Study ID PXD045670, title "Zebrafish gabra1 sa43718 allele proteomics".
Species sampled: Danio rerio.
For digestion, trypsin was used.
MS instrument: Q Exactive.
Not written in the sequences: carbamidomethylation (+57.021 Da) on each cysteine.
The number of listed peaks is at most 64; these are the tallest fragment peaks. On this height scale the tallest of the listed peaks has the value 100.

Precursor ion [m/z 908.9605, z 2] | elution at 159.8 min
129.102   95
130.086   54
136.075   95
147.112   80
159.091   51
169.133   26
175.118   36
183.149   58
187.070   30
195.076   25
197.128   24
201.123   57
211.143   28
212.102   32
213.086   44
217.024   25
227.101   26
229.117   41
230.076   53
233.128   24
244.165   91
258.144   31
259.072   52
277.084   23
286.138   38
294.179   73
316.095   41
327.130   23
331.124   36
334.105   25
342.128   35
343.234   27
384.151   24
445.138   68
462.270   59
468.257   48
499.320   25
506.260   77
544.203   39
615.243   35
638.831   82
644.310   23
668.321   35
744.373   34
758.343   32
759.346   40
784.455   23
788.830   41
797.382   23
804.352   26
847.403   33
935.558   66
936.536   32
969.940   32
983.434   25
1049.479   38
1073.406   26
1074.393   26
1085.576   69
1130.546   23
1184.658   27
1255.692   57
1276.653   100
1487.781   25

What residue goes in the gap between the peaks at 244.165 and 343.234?
The observed gap, 99.069, agrees with the residue mass of valine (V), 99.068.

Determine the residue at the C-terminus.
K, lysine.

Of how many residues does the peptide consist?
Peptide length = 18 residues.

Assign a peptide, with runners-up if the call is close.
EM(ox)GEVAVSDVGLDGVVPK (prob. 90%)

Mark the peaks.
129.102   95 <y1-H2O>
130.086   54 <y1-NH3>
136.075   95 <?>
147.112   80 <y1>
159.091   51 <?>
169.133   26 <?>
175.118   36 <?>
183.149   58 <?>
187.070   30 <?>
195.076   25 <?>
197.128   24 <?>
201.123   57 <?>
211.143   28 <?>
212.102   32 <?>
213.086   44 <b2-CH4SO>
217.024   25 <?>
227.101   26 <?>
229.117   41 <?>
230.076   53 <?>
233.128   24 <?>
244.165   91 <y2>
258.144   31 <internal AVS>
259.072   52 <b2-H2O>
277.084   23 <b2>
286.138   38 <internal GEV>
294.179   73 <?>
316.095   41 <b3-H2O>
327.130   23 <?>
331.124   36 <?>
334.105   25 <b3>
342.128   35 <?>
343.234   27 <y3>
384.151   24 <?>
445.138   68 <b4-H2O>
462.270   59 <?>
468.257   48 <?>
499.320   25 <y5>
506.260   77 <?>
544.203   39 <b5-H2O>
615.243   35 <b6-H2O>
638.831   82 <?>
644.310   23 <?>
668.321   35 <b7-CH4SO>
744.373   34 <?>
758.343   32 <?>
759.346   40 <?>
784.455   23 <y8>
788.830   41 <?>
797.382   23 <?>
804.352   26 <?>
847.403   33 <?>
935.558   66 <?>
936.536   32 <?>
969.940   32 <?>
983.434   25 <?>
1049.479   38 <?>
1073.406   26 <?>
1074.393   26 <?>
1085.576   69 <y11>
1130.546   23 <?>
1184.658   27 <y12>
1255.692   57 <y13>
1276.653   100 <?>
1487.781   25 <?>

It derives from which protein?
Homeobox protein cut-like (cux1a, E7F4J9), residues 861 to 878.

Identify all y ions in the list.
y1, y2, y3, y5, y8, y11, y12 and y13.

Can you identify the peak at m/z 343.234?
At m/z 343.234: y3, corresponding to the last 3 residues (VPK), charge 1+.

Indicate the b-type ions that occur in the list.
b2 and b3.